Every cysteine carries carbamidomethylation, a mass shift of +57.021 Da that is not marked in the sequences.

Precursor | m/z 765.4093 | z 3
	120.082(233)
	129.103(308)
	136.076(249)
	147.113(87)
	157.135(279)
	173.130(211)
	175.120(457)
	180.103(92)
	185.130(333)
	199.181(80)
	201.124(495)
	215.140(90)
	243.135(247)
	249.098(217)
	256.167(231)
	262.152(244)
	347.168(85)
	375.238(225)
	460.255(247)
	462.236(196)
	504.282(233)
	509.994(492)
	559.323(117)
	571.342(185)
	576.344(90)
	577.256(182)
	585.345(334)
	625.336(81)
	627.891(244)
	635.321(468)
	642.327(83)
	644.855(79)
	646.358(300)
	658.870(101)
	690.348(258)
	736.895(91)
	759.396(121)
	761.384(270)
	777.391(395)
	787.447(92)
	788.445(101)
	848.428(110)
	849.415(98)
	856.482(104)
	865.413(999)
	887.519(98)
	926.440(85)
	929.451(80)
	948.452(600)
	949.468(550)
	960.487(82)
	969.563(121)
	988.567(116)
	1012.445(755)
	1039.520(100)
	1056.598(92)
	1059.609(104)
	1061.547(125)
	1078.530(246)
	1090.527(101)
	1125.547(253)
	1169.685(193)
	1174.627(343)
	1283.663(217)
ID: VTIKKEDLELIM[Oxidation]TEMEISR, 99%
Calculated monoisotopic mass: 2293.1909 Da
Precursor error: +6.6 ppm
Bonds covered: 10 of 18
Taxon: Homo sapiens
Measured neutral mass: 2293.206 Da
Annotation: a2+ = 173.13 | y1+ = 175.12 | b2+ = 201.12 | y2+ = 262.15 | y3+ = 375.24 | y4+ = 504.28 | b10-H2O++ = 576.34 | b10++ = 585.35 | y5+ = 635.32 | y7+ = 865.41 | y8-CH4SO+ = 948.45 | b16++ = 960.49 | y8+ = 1012.45 | b9+ = 1056.60 | b10+ = 1169.69

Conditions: This sample is of Homo sapiens origin. Cleaved with trypsin. Ions fragmented via HCD.